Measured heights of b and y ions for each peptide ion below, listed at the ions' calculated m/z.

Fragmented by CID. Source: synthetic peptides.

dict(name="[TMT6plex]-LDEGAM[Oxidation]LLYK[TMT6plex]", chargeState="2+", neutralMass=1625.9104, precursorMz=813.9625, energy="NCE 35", mz=[343.254, 376.276, 456.775, 458.281, 520.804, 539.339, 585.326, 587.324, 644.345, 652.423, 715.382, 765.507, 862.418, 912.543, 975.502, 983.580, 1040.601, 1088.586, 1169.644, 1251.649, 1284.671], intensity=[0.22, 1.00, 0.19, 0.92, 0.05, 0.51, 0.32, 0.46, 0.24, 0.35, 0.84, 0.54, 0.14, 0.16, 0.30, 0.05, 0.22, 0.35, 0.49, 0.49, 0.27], annotation=["b1", "y1", "y5++", "b2", "y7++", "y2", "y8++", "b3", "b4", "y3", "b5", "y4", "b6", "y5", "b7", "y6", "y7", "b8", "y8", "b9", "y9"])

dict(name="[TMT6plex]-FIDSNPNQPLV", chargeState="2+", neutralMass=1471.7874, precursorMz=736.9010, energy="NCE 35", mz=[231.170, 328.223, 377.239, 456.282, 490.323, 605.350, 667.377, 692.382, 781.420, 806.425, 983.479, 1017.520, 1145.579], intensity=[0.01, 0.42, 0.02, 0.02, 0.04, 0.04, 0.17, 0.04, 0.02, 0.22, 0.02, 0.04, 1.00], annotation=["y2", "y3", "b1", "y4", "b2", "b3", "y6", "b4", "y7", "b5", "y9", "b7", "b8"])

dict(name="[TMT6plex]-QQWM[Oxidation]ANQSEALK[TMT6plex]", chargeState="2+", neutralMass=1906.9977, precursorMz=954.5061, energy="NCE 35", mz=[376.276, 486.287, 489.360, 560.397, 672.367, 776.472, 1089.610, 1348.615, 1532.736], intensity=[1.00, 0.50, 0.50, 1.00, 0.50, 0.50, 0.50, 0.50, 0.50], annotation=["y1", "b2", "y2", "y3", "b3", "y5", "y8", "b9", "b11"])

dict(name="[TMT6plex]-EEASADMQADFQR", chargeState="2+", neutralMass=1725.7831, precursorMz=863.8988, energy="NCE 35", mz=[303.178, 359.213, 450.246, 488.255, 559.292, 565.273, 636.310, 646.325, 717.362, 764.369, 832.389, 895.409, 963.429, 1010.436, 1081.473, 1091.488, 1162.525, 1168.505, 1239.542, 1277.552, 1368.585, 1424.620, 1552.679], intensity=[0.01, 0.07, 0.27, 0.14, 0.08, 0.04, 0.03, 0.08, 0.10, 0.09, 1.00, 0.52, 0.07, 0.10, 0.04, 0.08, 0.05, 0.10, 0.11, 0.28, 0.06, 0.02, 0.04], annotation=["y2", "b1", "y3", "b2", "b3", "y4", "y5", "b4", "b5", "y6", "b6", "y7", "b7", "y8", "y9", "b8", "b9", "y10", "y11", "b10", "y12", "b11", "b12"])

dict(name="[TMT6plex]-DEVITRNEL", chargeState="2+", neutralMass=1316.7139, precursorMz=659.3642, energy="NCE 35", mz=[345.197, 375.187, 472.274, 474.240, 529.296, 531.289, 573.308, 593.817, 632.336, 686.392, 745.420, 787.440, 844.489, 943.541, 973.531], intensity=[0.64, 0.02, 0.66, 0.68, 0.52, 0.08, 0.65, 1.00, 0.21, 0.87, 0.28, 0.35, 0.54, 0.03, 0.71], annotation=["b1", "y3", "b6++", "b2", "b7++", "y4", "b3", "b8++", "y5", "b4", "y6", "b5", "y7", "b6", "y8"])

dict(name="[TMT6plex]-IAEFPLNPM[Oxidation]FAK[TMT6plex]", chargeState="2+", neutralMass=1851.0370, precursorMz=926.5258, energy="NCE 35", mz=[343.254, 376.276, 414.291, 447.313, 543.334, 581.828, 594.381, 655.362, 690.402, 741.417, 787.455, 838.469, 900.539, 952.512, 1014.582, 1065.596, 1111.635, 1162.649, 1258.670, 1309.718, 1405.739, 1438.760, 1476.776, 1509.797], intensity=[0.18, 0.17, 0.17, 0.12, 0.72, 0.04, 0.09, 0.03, 1.00, 0.02, 0.06, 0.48, 0.22, 0.10, 0.56, 0.04, 0.02, 0.85, 0.04, 0.30, 0.05, 0.08, 0.10, 0.18], annotation=["b1", "y1", "b2", "y2", "b3", "y8++", "y3", "y9++", "b4", "y4", "b5", "y5", "b6", "y6", "b7", "y7", "b8", "y8", "b9", "y9", "b10", "y10", "b11", "y11"])

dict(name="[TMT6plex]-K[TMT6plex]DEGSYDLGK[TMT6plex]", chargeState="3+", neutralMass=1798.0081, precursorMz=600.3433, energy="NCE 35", mz=[294.218, 351.731, 376.276, 416.252, 433.297, 444.763, 488.279, 546.381, 549.287, 569.811, 587.428, 627.324, 661.408, 683.866, 702.455, 712.377, 824.472, 831.498, 911.504, 968.525, 1097.568, 1212.595, 1253.641], intensity=[0.03, 0.39, 0.08, 0.15, 0.21, 0.03, 0.08, 0.45, 0.03, 0.10, 0.03, 1.00, 0.12, 0.13, 0.03, 0.03, 0.07, 0.01, 0.02, 0.06, 0.07, 0.01, 0.01], annotation=["b1++", "b2++", "y1", "b3++", "y2", "b4++", "b5++", "y3", "y8++", "b6++", "b1", "b7++", "y4", "b8++", "b2", "b9++", "y5", "b3", "y6", "y7", "y8", "y9", "b7"])

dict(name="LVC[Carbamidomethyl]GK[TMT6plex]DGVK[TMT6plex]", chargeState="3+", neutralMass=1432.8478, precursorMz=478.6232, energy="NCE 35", mz=[213.160, 373.190, 376.276, 394.239, 430.212, 451.752, 502.829, 529.797, 531.340, 532.366, 611.355, 647.393], intensity=[0.10, 0.13, 0.60, 0.13, 0.05, 0.19, 0.06, 0.52, 0.37, 0.39, 1.00, 0.13], annotation=["b2", "b3", "y1", "b5++", "b4", "b6++", "y5++", "b8++", "y6++", "y3", "y7++", "y4"])

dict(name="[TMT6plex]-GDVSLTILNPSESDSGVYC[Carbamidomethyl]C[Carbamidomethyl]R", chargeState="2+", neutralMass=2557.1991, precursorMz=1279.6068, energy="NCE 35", mz=[402.219, 495.180, 501.287, 588.319, 658.244, 701.403, 757.312, 802.451, 814.333, 878.885, 901.365, 915.535, 985.951, 1016.392, 1028.619, 1029.467, 1079.001, 1103.424, 1136.515, 1142.662, 1232.467, 1239.715, 1319.499, 1326.747, 1416.552, 1455.789, 1530.595, 1542.821, 1643.679, 1657.848, 1744.880, 1756.763, 1801.902, 1857.811, 1900.970, 1970.895], intensity=[0.17, 0.03, 0.09, 0.19, 0.10, 0.21, 0.03, 0.33, 0.05, 0.01, 0.99, 0.35, 0.01, 0.06, 0.49, 0.14, 0.01, 0.27, 0.02, 0.78, 0.08, 0.02, 0.07, 0.04, 1.00, 0.10, 0.58, 0.03, 0.48, 0.50, 0.03, 0.18, 0.02, 0.20, 0.08, 0.05], annotation=["b2", "y3", "b3", "b4", "y4", "b5", "y5", "b6", "y6", "y15++", "y7", "b7", "y17++", "y8", "b8", "y18++", "y19++", "y9", "y20++", "b9", "y10", "b10", "y11", "b11", "y12", "b12", "y13", "b13", "y14", "b14", "b15", "y15", "b16", "y16", "b17", "y17"])

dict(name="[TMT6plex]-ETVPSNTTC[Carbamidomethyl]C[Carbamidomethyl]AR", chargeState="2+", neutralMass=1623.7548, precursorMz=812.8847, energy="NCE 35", mz=[359.213, 460.260, 533.724, 559.329, 566.217, 656.382, 667.265, 743.414, 768.313, 857.457, 882.356, 958.504, 969.388, 1059.552, 1066.440, 1165.509, 1219.583, 1266.557, 1379.613, 1450.650], intensity=[0.18, 0.31, 0.01, 0.36, 0.02, 0.01, 0.02, 0.03, 0.04, 0.04, 0.03, 0.03, 0.02, 0.03, 1.00, 0.11, 0.02, 0.16, 0.02, 0.02], annotation=["b1", "b2", "y9++", "b3", "y4", "b4", "y5", "b5", "y6", "b6", "y7", "b7", "y8", "b8", "y9", "y10", "b9", "y11", "b10", "b11"])

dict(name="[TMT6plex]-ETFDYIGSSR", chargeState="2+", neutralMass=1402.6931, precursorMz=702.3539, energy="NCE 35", mz=[359.213, 406.204, 460.260, 519.289, 607.329, 682.352, 722.356, 797.379, 885.419, 944.447, 998.503, 1045.495, 1055.525, 1142.557, 1229.589], intensity=[0.10, 0.03, 0.05, 0.03, 0.04, 1.00, 0.92, 0.05, 0.18, 0.07, 0.15, 0.18, 0.07, 0.03, 0.04], annotation=["b1", "y4", "b2", "y5", "b3", "y6", "b4", "y7", "b5", "y8", "b6", "y9", "b7", "b8", "b9"])

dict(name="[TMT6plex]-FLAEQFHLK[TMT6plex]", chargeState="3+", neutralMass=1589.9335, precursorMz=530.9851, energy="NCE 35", mz=[313.713, 376.276, 377.239, 387.247, 451.276, 489.360, 490.323, 515.798, 551.798, 561.360, 608.340, 626.419, 690.402, 773.487, 818.461, 965.529], intensity=[0.43, 0.79, 0.11, 0.11, 0.09, 1.00, 0.25, 0.02, 0.51, 0.15, 0.23, 0.39, 0.29, 0.07, 0.37, 0.41], annotation=["y3++", "y1", "b1", "y4++", "y5++", "y2", "b2", "y6++", "b7++", "b3", "b8++", "y3", "b4", "y4", "b5", "b6"])